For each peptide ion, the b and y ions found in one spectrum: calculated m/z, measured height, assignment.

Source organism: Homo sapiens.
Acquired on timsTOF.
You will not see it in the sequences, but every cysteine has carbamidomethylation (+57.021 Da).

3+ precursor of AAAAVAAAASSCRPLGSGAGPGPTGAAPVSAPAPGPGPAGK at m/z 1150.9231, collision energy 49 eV
285.1557, 31.7 [b4];
384.2242, 78.0 [b5];
455.2613, 39.8 [b6];
526.2984, 65.9 [y6];
583.3198, 20.3 [y7];
597.3355, 43.9 [b8];
601.8300, 78.9 [y14^2];
637.3486, 83.7 [y15^2];
668.3726, 67.5 [b9];
680.3726, 85.4 [y8];
684.8563, 7.3 [b15^2];
848.4625, 40.6 [y10];
849.4230, 96.7 [b20^2];
877.4652, 64.2 [y21^2];
905.9760, 22.8 [y22^2];
919.4996, 17.9 [y11];
926.4601, 42.3 [b22^2];
1006.5316, 76.4 [y12];
1042.0320, 66.7 [y26^2];
1054.0211, 56.1 [b25^2];
1125.0582, 23.6 [b27^2];
1202.6528, 40.6 [y14];
1225.1510, 100.0 [y29^2];
1305.1663, 77.2 [y30^2];
1344.7271, 51.2 [y16];
1368.7052, 25.2 [b15];
1427.7169, 7.3 [y33^2];
1463.2355, 7.3 [y34^2];
1498.7540, 33.3 [y35^2];
1534.2726, 43.9 [y36^2]

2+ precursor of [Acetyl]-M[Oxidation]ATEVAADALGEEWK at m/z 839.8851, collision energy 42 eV
333.1921, 100.0 [y2];
462.2347, 80.2 [y3];
648.2988, 57.0 [y5];
761.3828, 7.4 [y6];
832.4199, 92.6 [y7];
947.4469, 18.2 [y8];
1018.4840, 76.0 [y9];
1089.5211, 21.5 [y10];
1188.5895, 23.1 [y11];
1317.6321, 33.9 [y12]

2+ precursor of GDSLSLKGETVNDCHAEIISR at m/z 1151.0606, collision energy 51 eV
373.1718, 75.5 [b4];
375.2350, 63.7 [y3];
488.3191, 87.3 [y4];
573.2878, 72.6 [b6];
617.3617, 34.3 [y5];
701.3828, 100.0 [b7];
825.4577, 23.5 [y7];
887.4469, 84.3 [b9];
985.4884, 64.7 [y8]

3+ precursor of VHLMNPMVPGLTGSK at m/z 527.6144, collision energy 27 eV
237.1346, 18.1 [b2];
330.1898, 43.5 [y7^2];
346.6811, 20.1 [b6^2];
392.2140, 24.0 [y4];
481.2592, 10.2 [b4];
493.7706, 22.9 [y10^2];
505.2980, 17.5 [y5];
562.3195, 22.0 [y6];
595.3021, 100.0 [b5];
595.3146, 64.4 [b11^2];
659.3723, 66.7 [y7];
674.3492, 9.9 [b13^2];
692.3549, 17.8 [b6];
758.4407, 39.6 [y8];
823.3953, 6.5 [b7];
922.4637, 20.3 [b8]

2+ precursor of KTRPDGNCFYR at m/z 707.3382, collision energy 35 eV
386.2510, 45.5 [b3];
485.2507, 38.4 [y3];
598.3307, 63.6 [b5];
759.3243, 78.8 [y5];
816.3458, 60.6 [y6];
1028.4254, 45.5 [y8];
1076.4941, 100.0 [b9]

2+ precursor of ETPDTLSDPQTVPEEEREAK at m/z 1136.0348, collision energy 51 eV
657.3090, 42.0 [b6];
761.3788, 69.1 [y6];
859.3680, 43.2 [b8];
956.4207, 51.9 [b9];
987.4742, 100.0 [y8];
1187.5902, 44.4 [y10]

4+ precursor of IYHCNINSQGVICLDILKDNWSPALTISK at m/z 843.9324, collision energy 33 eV
365.2289, 66.5 [y7^2];
408.7449, 58.1 [y8^2];
565.7560, 67.1 [b9^2];
594.2667, 38.5 [b10^2];
643.8010, 62.9 [b11^2];
680.3670, 37.8 [y12^2];
700.3430, 30.1 [b12^2];
729.4505, 36.4 [y7];
736.9090, 35.7 [y13^2];
793.4510, 46.1 [y14^2];
801.3712, 17.5 [b6];
816.4825, 42.7 [y8];
850.9645, 100.0 [y15^2];
907.5065, 56.6 [y16^2];
950.9559, 27.3 [b16^2];
987.5219, 68.6 [y17^2];
1044.0640, 51.0 [y18^2];
1093.5981, 44.1 [y19^2];
1122.1089, 58.7 [y20^2];
1130.5048, 21.0 [b9]

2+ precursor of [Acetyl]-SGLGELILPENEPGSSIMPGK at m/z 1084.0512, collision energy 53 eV
301.1870, 86.2 [y3];
432.2275, 39.5 [y4];
545.3116, 49.5 [y5];
599.3035, 41.3 [b6];
632.3436, 44.0 [y6];
719.3756, 100.0 [y7];
873.4499, 83.5 [y9];
1002.4924, 24.8 [y10];
1342.6307, 67.0 [y13];
1455.7148, 9.2 [y14]